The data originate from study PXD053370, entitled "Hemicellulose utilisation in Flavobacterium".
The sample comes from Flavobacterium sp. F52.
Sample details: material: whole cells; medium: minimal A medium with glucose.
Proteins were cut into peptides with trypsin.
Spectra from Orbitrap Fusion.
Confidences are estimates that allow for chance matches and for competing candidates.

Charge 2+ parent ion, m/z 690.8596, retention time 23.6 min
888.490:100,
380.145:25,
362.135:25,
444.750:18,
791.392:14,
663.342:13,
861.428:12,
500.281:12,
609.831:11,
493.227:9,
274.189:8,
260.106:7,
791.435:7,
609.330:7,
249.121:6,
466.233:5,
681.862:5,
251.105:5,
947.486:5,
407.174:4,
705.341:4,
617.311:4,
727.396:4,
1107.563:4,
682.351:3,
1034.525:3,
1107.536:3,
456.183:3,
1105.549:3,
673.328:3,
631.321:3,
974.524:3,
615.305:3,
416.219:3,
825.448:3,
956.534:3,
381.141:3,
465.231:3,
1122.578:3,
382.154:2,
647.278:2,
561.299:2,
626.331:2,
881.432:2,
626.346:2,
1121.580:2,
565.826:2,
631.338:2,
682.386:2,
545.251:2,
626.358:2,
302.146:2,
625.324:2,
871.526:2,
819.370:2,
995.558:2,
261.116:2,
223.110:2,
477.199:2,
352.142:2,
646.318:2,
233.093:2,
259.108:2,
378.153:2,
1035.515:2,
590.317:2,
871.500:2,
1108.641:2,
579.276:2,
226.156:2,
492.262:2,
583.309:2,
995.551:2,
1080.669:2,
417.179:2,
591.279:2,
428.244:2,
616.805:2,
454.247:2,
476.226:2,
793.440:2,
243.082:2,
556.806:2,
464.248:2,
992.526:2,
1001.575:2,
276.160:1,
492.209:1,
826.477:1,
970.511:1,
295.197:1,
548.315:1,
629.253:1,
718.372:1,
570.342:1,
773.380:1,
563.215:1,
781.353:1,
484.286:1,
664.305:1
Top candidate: YSEIPKYPEVR
Probability: 99%
PTMs: none
Elemental formula: C64H97N15O19
Theoretical neutral mass: 1379.7085 Da
Share of listed intensity explained: 55%
Cleavages seen: 8 of 10
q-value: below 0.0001
Protein match: Phenylalanine--tRNA ligase beta subunit (pheT, A0AAC9D3I0)
Ions assigned: 223.11 is a2, 226.16 is internal PK, 233.09 is b2-H2O, 251.11 is b2, 274.19 is y2, 362.14 is b3-H2O, 380.15 is b3, 444.75 is y7++, 465.23 is a4, 493.23 is b4, 500.28 is y4, 556.81 is y9-H2O++, 609.33 is y10++, 646.32 is y5-NH3, 663.34 is y5, 681.86 is precursor-H2O++, 682.35 is precursor-NH3++, 718.37 is b6, 791.44 is y6, 881.43 is b7, 888.49 is y7, 1001.58 is y8, 1107.54 is b9
Probably co-isolated: EFASGVTPM[+15.9949]EVAK, 2+, precursor 691.33. Ions: 492.21 is b5, 591.28 is b6, 791.39 is y7, 947.49 is y9, 1105.55 is y11